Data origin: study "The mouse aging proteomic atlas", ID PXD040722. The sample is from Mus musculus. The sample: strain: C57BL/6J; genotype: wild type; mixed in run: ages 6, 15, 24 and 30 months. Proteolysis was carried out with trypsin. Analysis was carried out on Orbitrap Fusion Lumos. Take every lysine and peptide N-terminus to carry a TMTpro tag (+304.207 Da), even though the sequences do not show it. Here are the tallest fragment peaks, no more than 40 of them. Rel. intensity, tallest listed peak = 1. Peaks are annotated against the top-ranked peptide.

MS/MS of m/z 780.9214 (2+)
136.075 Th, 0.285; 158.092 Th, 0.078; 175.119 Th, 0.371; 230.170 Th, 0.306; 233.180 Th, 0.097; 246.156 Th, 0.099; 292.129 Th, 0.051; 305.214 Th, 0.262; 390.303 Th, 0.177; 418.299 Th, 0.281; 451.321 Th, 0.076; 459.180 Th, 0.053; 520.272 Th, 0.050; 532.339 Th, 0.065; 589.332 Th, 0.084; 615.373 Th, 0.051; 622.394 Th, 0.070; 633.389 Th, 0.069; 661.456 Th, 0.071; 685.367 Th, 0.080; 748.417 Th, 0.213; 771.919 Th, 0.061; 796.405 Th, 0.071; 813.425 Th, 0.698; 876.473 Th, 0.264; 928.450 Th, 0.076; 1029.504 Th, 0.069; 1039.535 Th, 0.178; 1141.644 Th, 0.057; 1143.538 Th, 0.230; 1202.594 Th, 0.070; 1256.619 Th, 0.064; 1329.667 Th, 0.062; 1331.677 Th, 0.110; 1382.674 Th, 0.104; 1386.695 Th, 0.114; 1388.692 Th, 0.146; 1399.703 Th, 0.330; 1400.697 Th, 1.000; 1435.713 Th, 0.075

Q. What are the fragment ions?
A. 175.119 -> y1+ +R, 246.156 -> y2+ +A, 685.367 -> y5+ +YYL, 813.425 -> y6+ +Q, 928.450 -> y7+ +D, 1029.504 -> y8+ +T, 1143.538 -> y9+ +N, 418.299 -> b1+ +I, 532.339 -> b2+ +N, 633.389 -> b3+ +T, 748.417 -> b4+ +D, 876.473 -> b5+ +Q, 1039.535 -> b6+ +Y, 1202.594 -> b7+ +Y, 158.092 -> y1-NH3+, 796.405 -> y6-NH3+, 615.373 -> b3-H2O+, 390.303 -> a1+, 771.919 -> parent-H2O++, 292.129 -> internal QY, 459.180 -> internal NTDQ, 136.075 -> imm Y, 305.214 -> cleaved tag

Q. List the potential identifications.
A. INTDQYYLAR, 99%

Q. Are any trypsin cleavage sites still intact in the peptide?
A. Missed sites: 0.

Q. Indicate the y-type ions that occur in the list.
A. y1, y2, y5, y6, y7, y8 and y9.

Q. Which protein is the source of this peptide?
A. Sucrase-isomaltase, intestinal (Mgam, A0A571BF69), residues 3521 to 3530.